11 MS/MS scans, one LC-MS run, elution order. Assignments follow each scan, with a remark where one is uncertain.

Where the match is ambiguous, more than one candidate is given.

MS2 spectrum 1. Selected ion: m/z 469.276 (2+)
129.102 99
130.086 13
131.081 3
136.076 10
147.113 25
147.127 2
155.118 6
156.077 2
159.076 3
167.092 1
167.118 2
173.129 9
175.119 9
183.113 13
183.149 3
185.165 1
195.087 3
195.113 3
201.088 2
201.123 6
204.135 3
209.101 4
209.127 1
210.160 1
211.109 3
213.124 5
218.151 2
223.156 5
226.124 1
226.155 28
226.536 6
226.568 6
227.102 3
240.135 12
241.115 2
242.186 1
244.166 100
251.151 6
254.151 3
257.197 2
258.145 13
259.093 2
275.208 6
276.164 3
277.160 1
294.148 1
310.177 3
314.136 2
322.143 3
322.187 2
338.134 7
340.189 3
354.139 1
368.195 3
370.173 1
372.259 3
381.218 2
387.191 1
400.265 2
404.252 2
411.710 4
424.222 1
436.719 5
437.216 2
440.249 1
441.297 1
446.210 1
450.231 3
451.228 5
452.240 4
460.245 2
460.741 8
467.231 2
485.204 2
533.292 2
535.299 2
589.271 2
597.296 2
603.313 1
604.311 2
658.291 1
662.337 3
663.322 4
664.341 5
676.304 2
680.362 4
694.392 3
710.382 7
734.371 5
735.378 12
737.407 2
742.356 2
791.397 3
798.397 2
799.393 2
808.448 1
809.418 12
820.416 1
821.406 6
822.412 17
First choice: KVIESHPK (prob. 65%)
Fragment annotation:
129.102,y1-H2O
130.086,y1-NH3
147.113,y1
210.160,b2-H2O
226.155,y2-H2O
244.166,y2
354.139,int ESH
381.218,y3
451.228,y4-NH3
597.296,y5
694.392,b6
710.382,y6

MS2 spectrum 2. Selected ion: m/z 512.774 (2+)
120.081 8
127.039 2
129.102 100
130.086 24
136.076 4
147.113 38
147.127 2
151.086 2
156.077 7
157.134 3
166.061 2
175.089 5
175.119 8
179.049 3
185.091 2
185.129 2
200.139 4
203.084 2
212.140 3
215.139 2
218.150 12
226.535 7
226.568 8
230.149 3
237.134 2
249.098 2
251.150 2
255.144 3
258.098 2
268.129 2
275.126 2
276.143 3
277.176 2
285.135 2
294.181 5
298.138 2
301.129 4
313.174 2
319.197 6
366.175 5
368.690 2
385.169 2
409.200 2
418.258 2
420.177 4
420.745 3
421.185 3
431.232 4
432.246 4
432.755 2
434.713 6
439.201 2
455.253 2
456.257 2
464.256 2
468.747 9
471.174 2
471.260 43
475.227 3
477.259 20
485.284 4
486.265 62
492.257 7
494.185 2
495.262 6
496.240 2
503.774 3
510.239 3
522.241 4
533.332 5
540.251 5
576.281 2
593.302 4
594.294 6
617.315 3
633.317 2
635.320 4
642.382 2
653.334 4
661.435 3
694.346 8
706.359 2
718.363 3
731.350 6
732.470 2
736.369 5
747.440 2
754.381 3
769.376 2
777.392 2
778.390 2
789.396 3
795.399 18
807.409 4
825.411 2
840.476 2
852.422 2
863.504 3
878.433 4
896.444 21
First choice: no confident match

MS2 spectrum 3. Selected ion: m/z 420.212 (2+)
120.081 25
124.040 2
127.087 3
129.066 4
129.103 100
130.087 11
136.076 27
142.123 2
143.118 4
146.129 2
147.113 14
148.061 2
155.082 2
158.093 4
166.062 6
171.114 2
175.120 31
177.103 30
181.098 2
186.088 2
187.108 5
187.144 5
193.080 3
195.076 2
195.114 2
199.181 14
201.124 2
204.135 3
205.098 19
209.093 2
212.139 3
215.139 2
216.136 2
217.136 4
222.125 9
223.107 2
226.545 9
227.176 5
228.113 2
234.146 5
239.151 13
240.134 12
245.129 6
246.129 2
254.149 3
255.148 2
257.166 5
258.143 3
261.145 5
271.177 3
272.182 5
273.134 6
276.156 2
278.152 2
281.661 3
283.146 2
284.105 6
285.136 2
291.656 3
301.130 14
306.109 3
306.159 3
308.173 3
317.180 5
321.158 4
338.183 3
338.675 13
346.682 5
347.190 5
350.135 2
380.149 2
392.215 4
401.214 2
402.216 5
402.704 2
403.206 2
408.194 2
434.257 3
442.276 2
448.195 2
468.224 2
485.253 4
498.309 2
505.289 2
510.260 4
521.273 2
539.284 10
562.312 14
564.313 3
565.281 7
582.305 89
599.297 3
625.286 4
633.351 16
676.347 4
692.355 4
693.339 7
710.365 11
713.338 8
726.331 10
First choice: ITDYAEK (prob. 90%)
Chemical formula: C37H58N8O14; From protein: Leucine--tRNA ligase (leuS, H9U9L7)
Fragment annotation:
129.103,y1-H2O
130.087,y1-NH3
136.076,Y immonium
147.113,y1
187.144,a2
215.139,b2
258.143,y2-H2O
276.156,y2
347.190,y3
510.260,y4
625.286,y5
726.331,y6

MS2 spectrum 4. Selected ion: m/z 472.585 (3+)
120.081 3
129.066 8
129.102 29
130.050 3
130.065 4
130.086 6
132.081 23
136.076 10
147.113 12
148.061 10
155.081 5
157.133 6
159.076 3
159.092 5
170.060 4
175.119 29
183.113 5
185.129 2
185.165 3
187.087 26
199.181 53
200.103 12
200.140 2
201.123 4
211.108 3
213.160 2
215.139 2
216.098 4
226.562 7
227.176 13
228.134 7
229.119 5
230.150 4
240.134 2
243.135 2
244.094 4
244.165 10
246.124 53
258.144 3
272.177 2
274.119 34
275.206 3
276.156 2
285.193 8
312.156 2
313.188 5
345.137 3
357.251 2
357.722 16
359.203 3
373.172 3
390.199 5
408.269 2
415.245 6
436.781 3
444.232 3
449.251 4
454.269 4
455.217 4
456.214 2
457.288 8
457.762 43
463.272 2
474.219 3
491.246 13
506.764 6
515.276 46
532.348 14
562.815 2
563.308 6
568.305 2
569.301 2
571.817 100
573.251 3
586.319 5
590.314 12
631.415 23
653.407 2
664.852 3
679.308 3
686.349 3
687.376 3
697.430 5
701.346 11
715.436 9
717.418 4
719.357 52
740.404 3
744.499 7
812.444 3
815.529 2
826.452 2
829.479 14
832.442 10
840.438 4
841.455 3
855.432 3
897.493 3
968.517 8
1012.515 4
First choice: SWIDAETRPGKR (prob. 95%)
Chemical formula: C61H98N20O19; From protein: Oligoendopeptidase, pepF/M3 family (Ferpe_1906, H9UEL2)
Fragment annotation:
159.092,W immonium
175.119,y1
246.124,a2
274.119,b2
357.722,y6^2+
449.251,y8-NH3^2+
457.288,y4
457.762,y8^2+
506.764,y9-NH3^2+
515.276,y9^2+
562.815,y10-H2O^2+
563.308,y10-NH3^2+
571.817,y10^2+
664.852,y11^2+
826.452,y7-NH3
897.493,y8-NH3
1012.515,y9-NH3
Likely also present: LIEVTNEK (2+, m/z 473.27): y1 147.113, b2 227.176, y2 276.156, y3 390.199, y4 491.246, y5 590.314, y6 719.357, y7 832.442

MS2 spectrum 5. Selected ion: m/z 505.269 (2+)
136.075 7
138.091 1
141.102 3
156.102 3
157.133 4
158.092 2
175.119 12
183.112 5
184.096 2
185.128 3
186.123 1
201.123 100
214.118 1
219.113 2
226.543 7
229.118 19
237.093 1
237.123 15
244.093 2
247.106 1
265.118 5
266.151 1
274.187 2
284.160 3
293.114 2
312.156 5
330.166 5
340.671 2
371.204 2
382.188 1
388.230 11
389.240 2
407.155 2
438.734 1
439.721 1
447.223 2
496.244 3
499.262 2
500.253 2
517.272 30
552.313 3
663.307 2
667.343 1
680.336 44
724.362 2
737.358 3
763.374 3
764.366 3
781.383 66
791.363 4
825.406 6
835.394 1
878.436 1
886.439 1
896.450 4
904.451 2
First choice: IATGDLTYR (prob. 90%)
Chemical formula: C44H72N12O15; From protein: Methyl-accepting chemotaxis protein (Ferpe_1352, H9UD36)
Fragment annotation:
136.075,Y immonium
157.133,a2
158.092,y1-NH3
175.119,y1
185.128,b2
439.721,y8-H2O^2+
552.313,y4
667.343,y5
724.362,y6
825.406,y7
878.436,y8-H2O
896.450,y8

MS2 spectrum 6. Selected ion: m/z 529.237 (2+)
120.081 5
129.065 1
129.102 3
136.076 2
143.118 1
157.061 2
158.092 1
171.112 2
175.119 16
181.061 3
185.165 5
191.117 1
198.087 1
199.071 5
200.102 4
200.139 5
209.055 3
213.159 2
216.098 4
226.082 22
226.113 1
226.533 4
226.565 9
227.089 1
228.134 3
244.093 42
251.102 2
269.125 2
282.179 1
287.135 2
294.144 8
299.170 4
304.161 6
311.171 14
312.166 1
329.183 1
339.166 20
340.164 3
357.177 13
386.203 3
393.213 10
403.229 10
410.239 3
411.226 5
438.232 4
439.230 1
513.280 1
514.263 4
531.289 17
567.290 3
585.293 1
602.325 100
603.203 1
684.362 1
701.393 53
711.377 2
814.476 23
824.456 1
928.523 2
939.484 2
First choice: not identified
Part of the spectrum fits: ENLVAQVER (2+, m/z 529.29): y1 175.119, b2 244.093, y2 304.161, b3 357.177, y3 403.229, y4 531.289, y5 602.325, y6 701.393, y7 814.476, y8 928.523

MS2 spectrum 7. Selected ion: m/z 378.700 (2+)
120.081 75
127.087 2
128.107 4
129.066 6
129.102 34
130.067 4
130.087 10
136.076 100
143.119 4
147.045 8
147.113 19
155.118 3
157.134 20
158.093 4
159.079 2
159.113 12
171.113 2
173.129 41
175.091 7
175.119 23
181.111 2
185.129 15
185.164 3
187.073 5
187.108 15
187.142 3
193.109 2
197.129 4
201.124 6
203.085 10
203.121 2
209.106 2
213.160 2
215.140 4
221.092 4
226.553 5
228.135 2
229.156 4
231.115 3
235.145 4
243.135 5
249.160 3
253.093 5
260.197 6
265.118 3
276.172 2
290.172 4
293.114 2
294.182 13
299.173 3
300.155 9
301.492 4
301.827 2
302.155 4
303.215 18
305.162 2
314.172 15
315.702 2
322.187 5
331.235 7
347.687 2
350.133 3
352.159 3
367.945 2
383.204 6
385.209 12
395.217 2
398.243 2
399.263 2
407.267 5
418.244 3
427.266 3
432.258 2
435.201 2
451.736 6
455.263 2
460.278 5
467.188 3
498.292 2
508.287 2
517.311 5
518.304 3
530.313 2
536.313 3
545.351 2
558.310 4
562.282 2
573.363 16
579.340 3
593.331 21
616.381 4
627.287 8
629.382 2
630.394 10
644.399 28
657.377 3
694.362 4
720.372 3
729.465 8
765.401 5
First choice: unidentified

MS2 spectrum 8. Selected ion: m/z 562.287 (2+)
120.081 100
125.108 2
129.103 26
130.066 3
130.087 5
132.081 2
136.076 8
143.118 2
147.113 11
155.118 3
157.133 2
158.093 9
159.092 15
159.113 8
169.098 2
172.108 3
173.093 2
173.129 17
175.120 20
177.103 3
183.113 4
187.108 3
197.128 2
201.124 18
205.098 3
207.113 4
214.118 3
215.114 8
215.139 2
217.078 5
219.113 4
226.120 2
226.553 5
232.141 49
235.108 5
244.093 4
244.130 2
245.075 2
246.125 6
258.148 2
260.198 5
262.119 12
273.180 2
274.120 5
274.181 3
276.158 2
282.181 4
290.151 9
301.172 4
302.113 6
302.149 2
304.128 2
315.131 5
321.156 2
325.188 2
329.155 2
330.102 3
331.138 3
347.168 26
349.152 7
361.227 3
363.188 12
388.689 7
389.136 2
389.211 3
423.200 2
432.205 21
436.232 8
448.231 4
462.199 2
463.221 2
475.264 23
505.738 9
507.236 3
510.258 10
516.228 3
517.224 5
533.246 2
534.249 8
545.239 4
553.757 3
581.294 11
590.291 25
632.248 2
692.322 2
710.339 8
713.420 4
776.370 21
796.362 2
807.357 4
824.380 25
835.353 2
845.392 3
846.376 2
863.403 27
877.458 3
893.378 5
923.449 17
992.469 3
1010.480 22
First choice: LSVNEAFSEK (prob. 99%)
Chemical formula: C49H78N12O18; From protein: Methionine--tRNA ligase (metG, H9UC66)
Fragment annotation:
120.081,F immonium
129.103,y1-H2O
130.087,y1-NH3
147.113,y1
173.129,a2
183.113,b2-H2O
201.124,b2
258.148,y2-H2O
276.158,y2
282.181,b3-H2O
315.131,int NEA
363.188,y3
462.199,int NEAF
510.258,y4
581.294,y5
692.322,y6-H2O
710.339,y6
807.357,y7-NH3
824.380,y7
923.449,y8
992.469,y9-H2O
1010.480,y9

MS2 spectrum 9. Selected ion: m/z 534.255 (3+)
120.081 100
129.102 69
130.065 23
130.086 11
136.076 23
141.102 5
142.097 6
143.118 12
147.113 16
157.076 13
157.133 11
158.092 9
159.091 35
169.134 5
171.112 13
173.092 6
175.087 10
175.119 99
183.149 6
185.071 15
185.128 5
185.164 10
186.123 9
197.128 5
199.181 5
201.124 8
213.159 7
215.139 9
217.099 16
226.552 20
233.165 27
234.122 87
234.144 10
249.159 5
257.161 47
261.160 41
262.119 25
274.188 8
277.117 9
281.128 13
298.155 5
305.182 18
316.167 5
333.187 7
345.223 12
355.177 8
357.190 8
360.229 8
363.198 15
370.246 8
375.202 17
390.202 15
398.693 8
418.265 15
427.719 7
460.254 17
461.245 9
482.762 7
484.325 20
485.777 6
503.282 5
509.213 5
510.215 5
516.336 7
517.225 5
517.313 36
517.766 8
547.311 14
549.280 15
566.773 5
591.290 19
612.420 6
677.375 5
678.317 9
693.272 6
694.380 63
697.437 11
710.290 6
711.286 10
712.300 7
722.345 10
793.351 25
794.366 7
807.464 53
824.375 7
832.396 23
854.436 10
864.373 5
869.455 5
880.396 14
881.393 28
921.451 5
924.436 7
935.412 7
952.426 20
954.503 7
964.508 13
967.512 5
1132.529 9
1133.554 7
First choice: no peptide assigned
Part of the spectrum fits: NFLFELASK (2+, m/z 534.79): y1 147.113, y2 234.144, b2 262.119, y3 305.182, b3 375.202, y4 418.265, y5 547.311, y6 694.380, y7 807.464

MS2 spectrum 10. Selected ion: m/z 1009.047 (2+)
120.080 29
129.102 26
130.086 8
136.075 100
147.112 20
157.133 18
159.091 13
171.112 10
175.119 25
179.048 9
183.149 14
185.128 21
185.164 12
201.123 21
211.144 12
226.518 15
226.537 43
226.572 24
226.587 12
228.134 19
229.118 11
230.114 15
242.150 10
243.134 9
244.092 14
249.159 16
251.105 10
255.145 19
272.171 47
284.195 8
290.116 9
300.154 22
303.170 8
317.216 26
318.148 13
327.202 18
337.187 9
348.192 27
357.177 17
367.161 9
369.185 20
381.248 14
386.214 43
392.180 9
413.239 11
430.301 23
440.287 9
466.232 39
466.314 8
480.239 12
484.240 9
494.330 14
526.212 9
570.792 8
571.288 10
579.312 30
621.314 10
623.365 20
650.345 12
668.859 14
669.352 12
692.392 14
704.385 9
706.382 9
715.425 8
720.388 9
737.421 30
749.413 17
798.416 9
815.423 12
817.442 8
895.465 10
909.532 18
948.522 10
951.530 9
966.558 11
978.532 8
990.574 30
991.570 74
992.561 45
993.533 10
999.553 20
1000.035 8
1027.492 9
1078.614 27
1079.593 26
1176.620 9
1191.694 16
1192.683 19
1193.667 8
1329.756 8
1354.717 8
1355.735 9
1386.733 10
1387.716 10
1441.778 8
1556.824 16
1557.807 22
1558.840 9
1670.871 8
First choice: IAYLDSYISYILNEIVK (prob. 95%)
Chemical formula: C96H149N19O28; From protein: Diguanylate cyclase (GGDEF) domain-containing protein (Ferpe_1152, H9UCK9)
Fragment annotation:
129.102,y1-H2O
130.086,y1-NH3
136.075,Y immonium
147.112,y1
157.133,a2
185.128,b2
348.192,b3
357.177,int LNE
392.180,int YLD
715.425,y6
991.570,y8
1000.035,parent-H2O^2+
1078.614,y9
1191.694,y10
1441.778,y12
1556.824,y13

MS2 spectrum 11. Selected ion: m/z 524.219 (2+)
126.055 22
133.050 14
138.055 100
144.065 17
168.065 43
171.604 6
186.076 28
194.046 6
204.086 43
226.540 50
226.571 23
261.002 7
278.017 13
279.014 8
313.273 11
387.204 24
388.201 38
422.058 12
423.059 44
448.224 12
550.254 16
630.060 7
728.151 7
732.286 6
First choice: unassigned

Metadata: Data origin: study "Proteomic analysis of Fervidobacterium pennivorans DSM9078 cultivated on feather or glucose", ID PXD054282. Sample: Fervidobacterium pennivorans DSM 9078. The study asks which enzymes the thermophilic anaerobe Fervidobacterium pennivorans DSM 9078 uses to degrade chicken feather keratin. Cells were grown with feather or glucose as the sole carbon source, and both the cellular proteome and the exoproteome were analysed by label-free shotgun proteomics. Sample conditions: strain: DSM 9078; genome: CP003260. The peptides result from digestion with trypsin. What were the spectra measured on? Orbitrap Exploris 480.